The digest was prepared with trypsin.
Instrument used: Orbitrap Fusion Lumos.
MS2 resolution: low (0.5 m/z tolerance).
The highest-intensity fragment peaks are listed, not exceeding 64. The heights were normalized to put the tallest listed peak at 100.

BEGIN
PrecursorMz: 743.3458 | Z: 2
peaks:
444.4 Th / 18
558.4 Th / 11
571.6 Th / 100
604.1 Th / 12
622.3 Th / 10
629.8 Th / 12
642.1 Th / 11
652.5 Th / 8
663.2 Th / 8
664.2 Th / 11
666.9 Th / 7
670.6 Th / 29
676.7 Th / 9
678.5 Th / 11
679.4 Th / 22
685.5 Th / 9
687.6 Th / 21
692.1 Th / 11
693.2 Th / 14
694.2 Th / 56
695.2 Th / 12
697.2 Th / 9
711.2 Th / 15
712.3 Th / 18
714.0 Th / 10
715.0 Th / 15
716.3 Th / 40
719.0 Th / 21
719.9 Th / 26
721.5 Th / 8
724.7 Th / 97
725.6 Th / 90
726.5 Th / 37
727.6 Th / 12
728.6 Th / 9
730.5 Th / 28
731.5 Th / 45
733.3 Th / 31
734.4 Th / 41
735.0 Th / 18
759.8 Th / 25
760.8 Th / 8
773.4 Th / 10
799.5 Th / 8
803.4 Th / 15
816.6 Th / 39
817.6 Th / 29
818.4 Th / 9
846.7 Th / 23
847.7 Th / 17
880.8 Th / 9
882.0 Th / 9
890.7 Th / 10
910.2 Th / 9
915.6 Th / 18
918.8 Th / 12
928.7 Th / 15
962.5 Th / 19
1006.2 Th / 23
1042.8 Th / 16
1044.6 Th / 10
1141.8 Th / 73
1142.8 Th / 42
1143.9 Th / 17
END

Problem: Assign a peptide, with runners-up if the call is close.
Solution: GTDAPEVEENPTAR
Confidence in the match: near certain
Alternative assignments: none found

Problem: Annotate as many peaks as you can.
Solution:
m/z 444.4: y4
m/z 558.4: y5
m/z 687.6: y6
m/z 816.6: y7
m/z 915.6: y8
m/z 1044.6: y9
m/z 1141.8: y10
m/z 928.7: b9
m/z 1042.8: b10
m/z 652.5: b7-H2O
m/z 571.6: y10 2+ or b6
m/z 734.4: p-H2O 2+
m/z 1142.8: y10 isotope

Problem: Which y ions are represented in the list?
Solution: y4, y5, y6, y7, y8, y9 and y10.

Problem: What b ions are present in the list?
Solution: b9 and b10.

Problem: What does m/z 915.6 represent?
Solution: For m/z 915.6, the assignment is y8: the last 8 residues (VEENPTAR), charge 1+.